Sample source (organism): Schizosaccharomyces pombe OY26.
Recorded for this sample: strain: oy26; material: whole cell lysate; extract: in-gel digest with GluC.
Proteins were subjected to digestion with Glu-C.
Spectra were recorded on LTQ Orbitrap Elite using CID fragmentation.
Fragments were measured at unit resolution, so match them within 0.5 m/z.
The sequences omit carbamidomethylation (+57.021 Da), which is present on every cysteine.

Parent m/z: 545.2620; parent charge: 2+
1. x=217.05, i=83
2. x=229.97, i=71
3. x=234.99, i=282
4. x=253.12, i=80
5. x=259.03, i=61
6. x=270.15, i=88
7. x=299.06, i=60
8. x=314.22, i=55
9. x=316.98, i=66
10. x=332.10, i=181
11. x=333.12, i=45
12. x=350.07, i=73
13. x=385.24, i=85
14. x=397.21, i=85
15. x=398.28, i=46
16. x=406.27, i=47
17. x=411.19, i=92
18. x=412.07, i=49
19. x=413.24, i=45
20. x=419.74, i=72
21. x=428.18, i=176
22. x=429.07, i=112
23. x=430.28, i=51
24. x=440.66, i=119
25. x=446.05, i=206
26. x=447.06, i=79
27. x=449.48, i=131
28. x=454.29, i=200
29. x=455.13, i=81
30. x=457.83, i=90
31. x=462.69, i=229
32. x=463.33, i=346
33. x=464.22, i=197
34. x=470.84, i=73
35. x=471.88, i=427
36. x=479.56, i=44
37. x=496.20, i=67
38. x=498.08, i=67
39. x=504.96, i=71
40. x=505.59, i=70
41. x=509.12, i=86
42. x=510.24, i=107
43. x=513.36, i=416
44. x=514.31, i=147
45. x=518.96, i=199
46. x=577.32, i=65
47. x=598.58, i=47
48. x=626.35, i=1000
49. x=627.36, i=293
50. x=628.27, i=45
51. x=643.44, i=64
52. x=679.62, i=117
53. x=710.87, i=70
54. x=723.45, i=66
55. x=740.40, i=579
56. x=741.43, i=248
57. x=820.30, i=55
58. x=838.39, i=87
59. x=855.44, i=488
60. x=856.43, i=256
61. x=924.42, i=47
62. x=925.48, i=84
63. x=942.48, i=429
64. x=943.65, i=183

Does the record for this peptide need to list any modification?
Modifications to report: none.

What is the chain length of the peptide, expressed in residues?
9 amino acid residues.

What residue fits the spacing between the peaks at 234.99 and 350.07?
Gap: 115.08 | Match: aspartate (D) | Residue mass: 115.03

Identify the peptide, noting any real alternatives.
1. LRDQLNDSE 99%

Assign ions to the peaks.
234.99 [y2], 350.07 [y3], 577.32 [y5], 820.30 [y7], 270.15 [b2], 385.24 [b3], 513.36 [b4], 626.35 [b5], 740.40 [b6], 855.44 [b7], 428.18 [b7^2+], 942.48 [b8], 471.88 [b8^2+], 217.05 [y2-18], 332.10 [y3-18], 253.12 [b2-17], 496.20 [b4-17], 723.45 [b6-17], 838.39 [b7-17], 924.42 [b8-18], 925.48 [b8-17], 514.31 [b4 M+1], 627.36 [b5 M+1], 741.43 [b6 M+1], 856.43 [b7 M+1], 943.65 [b8 M+1]

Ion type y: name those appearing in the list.
y2, y3, y5 and y7.

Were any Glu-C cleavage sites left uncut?
No missed sites.

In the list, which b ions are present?
b2, b3, b4, b5, b6, b7 and b8.

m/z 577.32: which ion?
For m/z 577.32, the assignment is y5: the last 5 residues (LNDSE), charge 1+.